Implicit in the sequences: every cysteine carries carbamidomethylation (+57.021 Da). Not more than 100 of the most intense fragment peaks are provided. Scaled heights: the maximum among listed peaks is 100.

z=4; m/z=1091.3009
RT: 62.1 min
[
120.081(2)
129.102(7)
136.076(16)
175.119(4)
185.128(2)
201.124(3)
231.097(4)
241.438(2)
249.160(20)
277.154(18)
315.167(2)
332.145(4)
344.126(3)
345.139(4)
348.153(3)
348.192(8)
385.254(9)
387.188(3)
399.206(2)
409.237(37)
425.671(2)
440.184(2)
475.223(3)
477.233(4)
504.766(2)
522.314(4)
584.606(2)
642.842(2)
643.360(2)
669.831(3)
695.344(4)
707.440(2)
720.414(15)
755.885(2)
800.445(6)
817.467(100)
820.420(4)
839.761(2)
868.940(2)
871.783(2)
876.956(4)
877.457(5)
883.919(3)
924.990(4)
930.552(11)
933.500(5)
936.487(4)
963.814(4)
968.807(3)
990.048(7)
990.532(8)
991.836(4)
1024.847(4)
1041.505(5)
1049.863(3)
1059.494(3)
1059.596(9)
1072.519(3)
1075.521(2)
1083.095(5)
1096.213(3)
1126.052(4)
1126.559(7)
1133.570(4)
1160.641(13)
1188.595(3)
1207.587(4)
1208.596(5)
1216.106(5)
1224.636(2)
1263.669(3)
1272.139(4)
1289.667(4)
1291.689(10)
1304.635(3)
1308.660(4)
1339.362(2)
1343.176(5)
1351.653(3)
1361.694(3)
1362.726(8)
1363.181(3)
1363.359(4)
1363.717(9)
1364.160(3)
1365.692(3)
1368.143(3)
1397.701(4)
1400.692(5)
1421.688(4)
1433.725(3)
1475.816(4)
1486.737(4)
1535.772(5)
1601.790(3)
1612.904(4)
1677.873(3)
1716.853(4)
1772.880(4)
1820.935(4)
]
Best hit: YLAEFATGNDRKEAAENSLVAYKAASDIAMTELPPTHPIR isolated at M+1
Estimated confidence: fair
Lower-ranked matches: YLAEFATGNDRKEAAEN(deam)SLVAYKAASDIAMTELPPTHPIR [speculative]
Source protein: 14-3-3 protein epsilon (YWHAE, P62258) | Taxon: Homo sapiens | Measured neutral mass: 4361.174 Da (M+1 peak)
Assigned peaks, taking the likeliest candidate: 120.081 [imm(F)], 136.076 [imm(Y)], 175.119 [y1], 185.128 [internal-LA], 201.124 [internal-SL], 231.097 [internal-TE], 249.160 [a2], 277.154 [b2], 315.167 [internal-NSL], 345.139 [internal-AASD], 348.153 [internal-AEF], 348.192 [b3], 385.254 [y3], 387.188 [internal-ASDI], 409.237 [y7++], 475.223 [internal-MTEL], 477.233 [b4], 522.314 [y4], 643.360 [internal-PPTHPI], 695.344 [b6], 720.414 [y6], 800.445 [y7-NH3], 817.467 [y7], 883.919 [b16++], 930.552 [y8], 1059.596 [y9], 1126.052 [b21++], 1126.559 [b21++ isotope], 1160.641 [y10], 1207.587 [b22++], 1289.667 [y24-NH3++], 1291.689 [y11], 1362.726 [y12], 1363.717 [y12 isotope], 1433.725 [y27++], 1475.816 [y13], 1535.772 [b29++], 1677.873 [y15], 1772.880 [b33++]

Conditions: Sample origin: Homo sapiens. The sample: clinical group: histologically normal; time: fetal; material: ovary; extract: basic reversed-phase peptide fractionation; method: basic reversed-phase fractionation, LTQ Orbitrap Elite; fraction: 15. Proteins were cut into peptides with trypsin. Fragmentation mode: HCD.